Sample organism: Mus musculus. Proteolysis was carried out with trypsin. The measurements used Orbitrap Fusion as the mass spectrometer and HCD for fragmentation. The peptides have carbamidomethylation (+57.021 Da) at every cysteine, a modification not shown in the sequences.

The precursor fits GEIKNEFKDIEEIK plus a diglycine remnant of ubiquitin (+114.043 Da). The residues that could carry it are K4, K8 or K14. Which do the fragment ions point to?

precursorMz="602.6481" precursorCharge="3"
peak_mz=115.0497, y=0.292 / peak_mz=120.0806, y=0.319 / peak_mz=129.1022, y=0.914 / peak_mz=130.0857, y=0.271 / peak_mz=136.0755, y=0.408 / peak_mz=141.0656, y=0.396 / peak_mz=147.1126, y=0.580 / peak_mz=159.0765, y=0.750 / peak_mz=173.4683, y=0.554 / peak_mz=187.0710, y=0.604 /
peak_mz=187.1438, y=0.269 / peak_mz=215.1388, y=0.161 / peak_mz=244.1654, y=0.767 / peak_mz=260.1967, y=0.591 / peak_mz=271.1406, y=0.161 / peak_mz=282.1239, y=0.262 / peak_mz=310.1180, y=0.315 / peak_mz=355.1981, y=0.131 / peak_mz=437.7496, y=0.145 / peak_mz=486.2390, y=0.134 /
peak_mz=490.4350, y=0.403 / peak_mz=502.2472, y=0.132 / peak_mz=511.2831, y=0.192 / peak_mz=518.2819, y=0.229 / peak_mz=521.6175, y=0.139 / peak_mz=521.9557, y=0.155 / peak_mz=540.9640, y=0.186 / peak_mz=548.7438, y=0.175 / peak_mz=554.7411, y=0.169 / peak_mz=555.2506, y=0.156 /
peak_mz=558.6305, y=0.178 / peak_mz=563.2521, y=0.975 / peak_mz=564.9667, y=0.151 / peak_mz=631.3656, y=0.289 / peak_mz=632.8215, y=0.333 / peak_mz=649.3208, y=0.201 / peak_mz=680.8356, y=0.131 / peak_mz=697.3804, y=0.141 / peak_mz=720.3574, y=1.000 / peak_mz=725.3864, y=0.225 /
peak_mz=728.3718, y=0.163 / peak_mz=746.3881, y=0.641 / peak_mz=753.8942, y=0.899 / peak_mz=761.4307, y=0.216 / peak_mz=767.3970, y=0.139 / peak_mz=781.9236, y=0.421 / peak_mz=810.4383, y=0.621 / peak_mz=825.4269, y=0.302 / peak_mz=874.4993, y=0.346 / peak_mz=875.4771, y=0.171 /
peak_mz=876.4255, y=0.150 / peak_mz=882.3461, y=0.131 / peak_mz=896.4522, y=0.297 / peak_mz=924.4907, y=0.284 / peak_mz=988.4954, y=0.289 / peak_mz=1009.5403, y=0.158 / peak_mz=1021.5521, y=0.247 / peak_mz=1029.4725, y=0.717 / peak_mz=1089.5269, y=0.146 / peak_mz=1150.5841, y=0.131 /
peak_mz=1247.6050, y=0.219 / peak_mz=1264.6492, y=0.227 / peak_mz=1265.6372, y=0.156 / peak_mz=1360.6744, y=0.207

The site is K4: GEIK[+114.0429]NEFKDIEEIK. Localization to K4 is in line with y8++ at 511.2831, y7+ at 874.4993 and y8+ at 1021.5521; localization to K8 is not. Ion evidence (y1+ at 147.1126, y2+ at 260.1967 and y6+ at 746.3881) fits K4, not K14.

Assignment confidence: high
Fragment ions:
  129.1022 y1-H2O+
  753.8942 y11++
  159.0765 a2+
  746.3881 y6+
  810.4383 y12++
  187.0710 b2+
  260.1967 y2+
  147.1126 y1+
  874.4993 y7+
  632.8215 y10++
  120.0806 imm F
  631.3656 y5+
  130.0857 y1-NH3+
  1021.5521 y8+
  518.2819 y4+
  1264.6492 y10+
  1247.6050 y10-NH3+
  511.2831 y8++
  728.3718 y6-H2O+
  437.7496 y7++
  1150.5841 y9+